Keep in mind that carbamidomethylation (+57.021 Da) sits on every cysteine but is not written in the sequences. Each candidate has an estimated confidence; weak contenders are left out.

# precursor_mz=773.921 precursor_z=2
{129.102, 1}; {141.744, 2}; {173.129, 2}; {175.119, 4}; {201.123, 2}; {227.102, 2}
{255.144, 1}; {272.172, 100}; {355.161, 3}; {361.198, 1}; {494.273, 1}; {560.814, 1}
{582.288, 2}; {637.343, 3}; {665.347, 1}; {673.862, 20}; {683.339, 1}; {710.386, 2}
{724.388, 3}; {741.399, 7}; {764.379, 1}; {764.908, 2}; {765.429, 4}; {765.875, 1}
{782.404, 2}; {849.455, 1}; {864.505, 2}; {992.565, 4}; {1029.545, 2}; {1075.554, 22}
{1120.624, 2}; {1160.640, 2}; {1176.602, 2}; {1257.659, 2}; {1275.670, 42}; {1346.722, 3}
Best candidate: VTPEQGAVKHIDPR [almost certain]
Elemental formula: C67H111N21O21; Share of listed intensity explained: 82%; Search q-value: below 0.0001
What each peak is: 175.119 is y(1), 272.172 is y(2), 637.343 is y(5), 864.505 is y(7), 992.565 is y(9), 1120.624 is y(10), 560.814 is y(10)^2+, 1346.722 is y(12), 673.862 is y(12)^2+, 724.388 is y(13)^2+, 201.123 is b(2), 683.339 is b(7), 782.404 is b(8), 1160.640 is b(11), 1275.670 is b(12), 255.144 is y(2)-17, 665.347 is y(12)-17^2+, 1029.545 is b(10)-18, 1257.659 is b(12)-18, 173.129 is a(2), 764.908 is p-18^2+, 227.102 is internal PE, 355.161 is internal PEQ, 494.273 is internal KHID, 582.288 is internal PEQGAV

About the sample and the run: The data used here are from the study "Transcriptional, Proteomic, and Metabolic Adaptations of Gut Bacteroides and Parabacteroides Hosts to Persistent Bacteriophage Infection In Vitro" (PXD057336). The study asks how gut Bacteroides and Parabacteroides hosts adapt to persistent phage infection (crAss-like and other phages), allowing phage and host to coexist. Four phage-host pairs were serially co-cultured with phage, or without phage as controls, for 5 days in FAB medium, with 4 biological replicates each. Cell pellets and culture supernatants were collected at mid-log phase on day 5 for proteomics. The protease here was trypsin. MS/MS on Orbitrap Exploris 480, fragmentation by HCD.